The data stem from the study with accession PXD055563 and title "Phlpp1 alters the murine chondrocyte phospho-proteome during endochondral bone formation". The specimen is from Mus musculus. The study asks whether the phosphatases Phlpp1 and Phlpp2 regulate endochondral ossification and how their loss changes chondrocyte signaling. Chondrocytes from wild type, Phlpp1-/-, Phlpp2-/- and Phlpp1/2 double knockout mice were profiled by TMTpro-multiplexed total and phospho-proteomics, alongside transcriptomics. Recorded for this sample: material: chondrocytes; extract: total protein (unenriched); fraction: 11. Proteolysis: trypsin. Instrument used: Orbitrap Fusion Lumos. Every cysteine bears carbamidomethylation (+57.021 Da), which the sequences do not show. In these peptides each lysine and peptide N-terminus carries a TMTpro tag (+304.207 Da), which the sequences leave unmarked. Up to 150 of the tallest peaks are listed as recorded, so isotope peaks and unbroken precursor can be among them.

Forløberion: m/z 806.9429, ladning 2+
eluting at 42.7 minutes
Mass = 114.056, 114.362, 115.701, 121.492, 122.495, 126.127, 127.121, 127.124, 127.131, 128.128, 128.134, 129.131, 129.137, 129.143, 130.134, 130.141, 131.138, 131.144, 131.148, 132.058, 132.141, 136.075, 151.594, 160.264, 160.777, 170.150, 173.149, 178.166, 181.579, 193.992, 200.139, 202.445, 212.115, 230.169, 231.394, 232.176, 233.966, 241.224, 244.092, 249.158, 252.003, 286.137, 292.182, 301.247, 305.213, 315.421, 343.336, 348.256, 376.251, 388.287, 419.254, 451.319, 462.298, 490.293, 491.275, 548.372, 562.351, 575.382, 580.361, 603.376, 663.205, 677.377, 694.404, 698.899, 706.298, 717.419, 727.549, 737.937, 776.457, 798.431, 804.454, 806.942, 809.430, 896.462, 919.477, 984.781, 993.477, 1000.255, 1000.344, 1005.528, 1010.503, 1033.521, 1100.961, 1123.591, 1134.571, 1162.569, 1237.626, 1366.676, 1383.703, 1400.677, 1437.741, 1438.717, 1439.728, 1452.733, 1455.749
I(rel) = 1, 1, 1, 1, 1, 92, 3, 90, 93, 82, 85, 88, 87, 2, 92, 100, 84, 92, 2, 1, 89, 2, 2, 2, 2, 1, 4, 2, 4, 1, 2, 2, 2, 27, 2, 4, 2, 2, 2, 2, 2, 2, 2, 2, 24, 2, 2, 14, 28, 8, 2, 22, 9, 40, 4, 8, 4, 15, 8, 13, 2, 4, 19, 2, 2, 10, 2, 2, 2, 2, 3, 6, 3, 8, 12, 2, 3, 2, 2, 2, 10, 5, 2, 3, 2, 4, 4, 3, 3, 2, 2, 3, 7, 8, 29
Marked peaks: 451.319 y1 +K, 580.361 y2 +E, 694.404 y3 +N, 809.430 y4 +D, 896.462 y5 +S, 1010.503 y6 +N, 1123.591 y7 +I, 1237.626 y8 +N, 376.251 b1 +A, 490.293 b2 +N, 603.376 b3 +I, 717.419 b4 +N, 804.454 b5 +S, 919.477 b6 +D, 1033.521 b7 +N, 1162.569 b8 +E, 562.351 y2-H2O, 677.377 y3-NH3, 993.477 y6-NH3, 348.256 a1, 462.298 a2, 575.382 a3, 776.457 a5, 1005.528 a7, 1134.571 a8, 798.431 prec-NH3++, 806.942 prec++, 244.092 int NE, 305.213 tag ion, 126.127 reporter, 127.121 reporter, 127.124 reporter, 127.131 reporter, 128.128 reporter, 128.134 reporter, 129.131 reporter, 129.137 reporter, 129.143 reporter, 130.134 reporter, 130.141 reporter, 131.138 reporter, 131.144 reporter, 131.148 reporter, 132.141 reporter
Putative peptide: ANINSDNEK, 99%
Modifications: only the fixed ones
Formula: C55[13C]14H115N15[15N]4O24
Calculated monoisotopic mass: 1611.8713 Da
Mass error: -0.1 ppm
Protein match: ATP-dependent DNA/RNA helicase DHX36 (Dhx36, Q8VHK9)
Protein positions: 814-822
Species: Mus musculus
Precursor neutral mass: 1611.871 Da
Order not fixed by the main ion series: none